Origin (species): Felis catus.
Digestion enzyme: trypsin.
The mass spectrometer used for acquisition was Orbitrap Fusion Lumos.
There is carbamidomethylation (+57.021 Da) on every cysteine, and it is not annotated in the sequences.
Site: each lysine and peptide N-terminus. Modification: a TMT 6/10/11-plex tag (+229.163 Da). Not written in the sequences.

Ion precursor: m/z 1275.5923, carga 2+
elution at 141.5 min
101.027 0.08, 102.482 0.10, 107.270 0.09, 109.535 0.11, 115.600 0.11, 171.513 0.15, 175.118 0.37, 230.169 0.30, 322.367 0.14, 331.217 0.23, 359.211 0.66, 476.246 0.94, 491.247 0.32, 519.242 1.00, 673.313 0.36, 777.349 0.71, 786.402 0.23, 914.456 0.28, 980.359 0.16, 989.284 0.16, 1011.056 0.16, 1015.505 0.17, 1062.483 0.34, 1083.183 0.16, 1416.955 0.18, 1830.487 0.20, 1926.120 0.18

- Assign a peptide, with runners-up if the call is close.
  ECPGIQTVCVDLGDWDATER - confident, 99%

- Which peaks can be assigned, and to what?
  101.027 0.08 unassigned, 102.482 0.10 unassigned, 107.270 0.09 unassigned, 109.535 0.11 unassigned, 115.600 0.11 unassigned, 171.513 0.15 unassigned, 175.118 0.37 y1, 230.169 0.30 intact tag, 322.367 0.14 unassigned, 331.217 0.23 a1, 359.211 0.66 b1, 476.246 0.94 y4, 491.247 0.32 a2, 519.242 1.00 b2, 673.313 0.36 b4, 777.349 0.71 y6, 786.402 0.23 b5, 914.456 0.28 b6, 980.359 0.16 unassigned, 989.284 0.16 unassigned, 1011.056 0.16 unassigned, 1015.505 0.17 b7, 1062.483 0.34 y9, 1083.183 0.16 unassigned, 1416.955 0.18 unassigned, 1830.487 0.20 unassigned, 1926.120 0.18 unassigned

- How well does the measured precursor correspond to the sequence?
  m/z calculated: 1275.5937. Resulting error: -1.1 ppm.

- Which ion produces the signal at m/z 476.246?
  The ion y4 accounts for m/z 476.246: the last 4 residues (ATER), charge 1+.

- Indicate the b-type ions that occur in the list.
  b1, b2, b4, b5, b6 and b7.